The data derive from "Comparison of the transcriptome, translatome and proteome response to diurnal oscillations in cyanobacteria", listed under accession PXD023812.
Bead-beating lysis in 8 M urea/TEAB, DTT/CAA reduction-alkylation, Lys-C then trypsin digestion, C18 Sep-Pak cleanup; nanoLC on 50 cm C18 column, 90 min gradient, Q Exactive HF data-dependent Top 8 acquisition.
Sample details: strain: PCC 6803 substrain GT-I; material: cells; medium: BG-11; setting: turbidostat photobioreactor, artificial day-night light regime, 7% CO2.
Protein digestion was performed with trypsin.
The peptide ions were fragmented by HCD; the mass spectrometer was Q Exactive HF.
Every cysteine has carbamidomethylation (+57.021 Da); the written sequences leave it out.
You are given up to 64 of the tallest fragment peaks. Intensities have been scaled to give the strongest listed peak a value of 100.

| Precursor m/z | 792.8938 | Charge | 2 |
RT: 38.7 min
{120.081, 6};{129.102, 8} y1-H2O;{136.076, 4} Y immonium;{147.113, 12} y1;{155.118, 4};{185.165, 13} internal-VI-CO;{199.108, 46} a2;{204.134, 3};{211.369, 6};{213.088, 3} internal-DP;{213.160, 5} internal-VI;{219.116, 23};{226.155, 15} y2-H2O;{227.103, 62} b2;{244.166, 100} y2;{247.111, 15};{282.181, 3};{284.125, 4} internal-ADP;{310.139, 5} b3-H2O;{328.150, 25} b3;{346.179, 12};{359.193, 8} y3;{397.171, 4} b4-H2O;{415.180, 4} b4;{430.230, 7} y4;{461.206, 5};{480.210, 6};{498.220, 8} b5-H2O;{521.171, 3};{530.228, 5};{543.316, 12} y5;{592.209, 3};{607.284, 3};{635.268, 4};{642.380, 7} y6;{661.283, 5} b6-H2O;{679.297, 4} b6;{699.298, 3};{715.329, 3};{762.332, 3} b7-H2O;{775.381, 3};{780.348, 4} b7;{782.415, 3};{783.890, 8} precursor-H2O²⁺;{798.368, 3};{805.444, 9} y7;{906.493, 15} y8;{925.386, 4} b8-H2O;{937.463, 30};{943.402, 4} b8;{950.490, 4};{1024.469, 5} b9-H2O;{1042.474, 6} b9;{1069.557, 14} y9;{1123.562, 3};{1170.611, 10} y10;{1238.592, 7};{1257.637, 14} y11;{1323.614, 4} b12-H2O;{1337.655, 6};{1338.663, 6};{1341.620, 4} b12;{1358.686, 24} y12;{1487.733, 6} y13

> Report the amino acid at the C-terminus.
Lysine, written K.

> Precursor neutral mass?
The neutral mass is 1583.773 Da, from (m/z − 1.00728) × 2.

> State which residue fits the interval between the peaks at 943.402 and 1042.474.
The residue matching the gap of 99.072 is valine (V), residue mass 99.068.

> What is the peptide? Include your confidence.
PETSTYTYVIADPK, probability 99%

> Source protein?
Slr1259 protein (slr1259, P73799), residues 9 to 22.

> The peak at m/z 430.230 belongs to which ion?
The peak at m/z 430.230 comes from y4, that is, the last 4 residues (ADPK), charge 1+.

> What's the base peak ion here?
m/z 244.166 is y2: the last 2 residues (PK), charge 1+.